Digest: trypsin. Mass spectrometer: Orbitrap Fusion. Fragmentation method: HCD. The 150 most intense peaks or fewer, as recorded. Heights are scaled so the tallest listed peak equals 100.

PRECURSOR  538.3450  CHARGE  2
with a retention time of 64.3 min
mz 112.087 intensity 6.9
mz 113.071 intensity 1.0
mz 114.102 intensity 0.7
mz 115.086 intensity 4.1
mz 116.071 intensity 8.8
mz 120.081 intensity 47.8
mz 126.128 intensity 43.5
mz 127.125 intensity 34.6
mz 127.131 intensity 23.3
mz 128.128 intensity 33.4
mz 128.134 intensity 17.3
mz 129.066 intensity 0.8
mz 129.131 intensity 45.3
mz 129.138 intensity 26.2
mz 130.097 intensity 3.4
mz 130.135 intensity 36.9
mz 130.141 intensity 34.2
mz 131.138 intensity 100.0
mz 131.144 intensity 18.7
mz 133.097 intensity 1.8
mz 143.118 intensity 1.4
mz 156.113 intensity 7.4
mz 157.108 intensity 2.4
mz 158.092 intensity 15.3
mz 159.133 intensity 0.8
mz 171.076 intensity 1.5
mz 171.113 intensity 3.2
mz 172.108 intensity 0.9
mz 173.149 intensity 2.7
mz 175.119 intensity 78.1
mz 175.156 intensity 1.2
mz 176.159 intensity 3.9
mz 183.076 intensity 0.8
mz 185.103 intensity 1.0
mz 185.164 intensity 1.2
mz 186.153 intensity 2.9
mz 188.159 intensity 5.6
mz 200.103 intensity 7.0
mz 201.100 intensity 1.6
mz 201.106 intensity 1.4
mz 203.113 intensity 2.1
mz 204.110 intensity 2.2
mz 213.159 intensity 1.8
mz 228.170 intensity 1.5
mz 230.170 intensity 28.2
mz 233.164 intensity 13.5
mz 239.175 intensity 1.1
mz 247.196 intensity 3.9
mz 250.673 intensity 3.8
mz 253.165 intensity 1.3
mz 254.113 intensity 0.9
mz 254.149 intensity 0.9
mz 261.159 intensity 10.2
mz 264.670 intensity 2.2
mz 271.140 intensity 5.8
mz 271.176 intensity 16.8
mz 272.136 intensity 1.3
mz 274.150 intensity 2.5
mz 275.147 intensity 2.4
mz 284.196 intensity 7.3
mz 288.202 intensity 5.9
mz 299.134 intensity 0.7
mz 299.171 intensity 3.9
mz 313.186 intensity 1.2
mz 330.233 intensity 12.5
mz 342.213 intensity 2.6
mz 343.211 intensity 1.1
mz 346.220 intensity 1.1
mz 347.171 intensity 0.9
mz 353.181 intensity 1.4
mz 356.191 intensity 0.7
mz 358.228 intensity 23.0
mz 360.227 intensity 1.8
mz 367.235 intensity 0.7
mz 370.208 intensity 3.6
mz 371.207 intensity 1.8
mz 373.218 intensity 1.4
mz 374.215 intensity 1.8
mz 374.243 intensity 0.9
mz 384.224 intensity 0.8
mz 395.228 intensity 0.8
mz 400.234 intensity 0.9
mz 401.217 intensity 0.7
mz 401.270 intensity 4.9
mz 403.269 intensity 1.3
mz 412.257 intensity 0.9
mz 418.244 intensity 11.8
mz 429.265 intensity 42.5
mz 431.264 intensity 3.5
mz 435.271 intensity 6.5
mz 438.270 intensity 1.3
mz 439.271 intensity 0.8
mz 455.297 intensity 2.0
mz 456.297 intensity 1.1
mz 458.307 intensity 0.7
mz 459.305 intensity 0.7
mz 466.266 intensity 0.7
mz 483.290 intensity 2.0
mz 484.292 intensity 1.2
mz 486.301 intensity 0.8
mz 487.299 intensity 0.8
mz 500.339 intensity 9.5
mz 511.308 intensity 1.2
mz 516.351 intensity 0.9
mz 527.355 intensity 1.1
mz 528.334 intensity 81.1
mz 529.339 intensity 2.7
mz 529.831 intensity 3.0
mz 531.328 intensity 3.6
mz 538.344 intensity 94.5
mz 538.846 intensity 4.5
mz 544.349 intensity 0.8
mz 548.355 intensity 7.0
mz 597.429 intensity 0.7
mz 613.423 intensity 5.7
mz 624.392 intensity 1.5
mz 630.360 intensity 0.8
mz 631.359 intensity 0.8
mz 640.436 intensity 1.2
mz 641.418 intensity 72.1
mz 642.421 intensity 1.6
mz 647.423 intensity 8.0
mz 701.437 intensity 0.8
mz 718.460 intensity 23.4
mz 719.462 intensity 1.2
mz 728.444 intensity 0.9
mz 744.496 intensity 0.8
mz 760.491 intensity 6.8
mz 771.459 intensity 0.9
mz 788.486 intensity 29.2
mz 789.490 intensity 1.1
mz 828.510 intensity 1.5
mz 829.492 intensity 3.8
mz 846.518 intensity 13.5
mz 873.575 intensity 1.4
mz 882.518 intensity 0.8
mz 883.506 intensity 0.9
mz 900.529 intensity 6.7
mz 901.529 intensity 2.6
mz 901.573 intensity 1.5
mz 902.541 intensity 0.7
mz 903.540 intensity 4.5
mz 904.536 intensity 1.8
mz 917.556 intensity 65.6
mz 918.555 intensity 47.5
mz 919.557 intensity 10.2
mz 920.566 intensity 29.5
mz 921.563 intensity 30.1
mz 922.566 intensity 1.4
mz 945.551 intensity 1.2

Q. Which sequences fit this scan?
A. (+229.16)-QAVIFLR
Match confidence: firm

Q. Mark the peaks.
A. 131.138 is tag reporter | 538.344 is parent 2+ | 528.334 is b3 | 175.119 is y1 | 641.418 is b4 | 120.081 is immonium F | 129.131 is tag reporter | 126.128 is tag reporter | 429.265 is b2 | 130.135 is tag reporter | 127.125 is tag reporter | 130.141 is tag reporter | 128.128 is tag reporter | 788.486 is b5 | 230.170 is intact tag | 129.138 is tag reporter | 718.460 is y6 | 127.131 is tag reporter | 358.228 is b1 | 131.144 is tag reporter | 128.134 is tag reporter | 271.176 is y2-NH3 | 158.092 is y1-NH3 | 233.164 is internal-IF-CO | 330.233 is a1 | 418.244 is y3-NH3 | 261.159 is internal-IF | 500.339 is a3 | 647.423 is y5 | 284.196 is internal-AVI | 548.355 is y4 | 112.087 is immonium R-NH3 | 760.491 is a5 | 435.271 is y3 | 288.202 is y2 | 613.423 is a4 | 401.270 is a2 | 538.846 is parent 2+ 13C | 531.328 is y4-NH3 | 431.264 is internal-AVIF | 171.113 is internal-AV | 529.831 is parent-NH3 2+ | 529.339 is b3 13C | 157.108 is y1-H2O | 213.159 is internal-VI | 360.227 is internal-VIF | 642.421 is b4 13C | 901.573 is b6 | 624.392 is b4-NH3 | 143.118 is internal-AV-CO | 873.575 is a6 | 185.164 is internal-VI-CO | 511.308 is b3-NH3 | 719.462 is y6 13C | 789.490 is b5 13C | 374.243 is internal-IFL | 771.459 is b5-NH3 | 701.437 is y6-NH3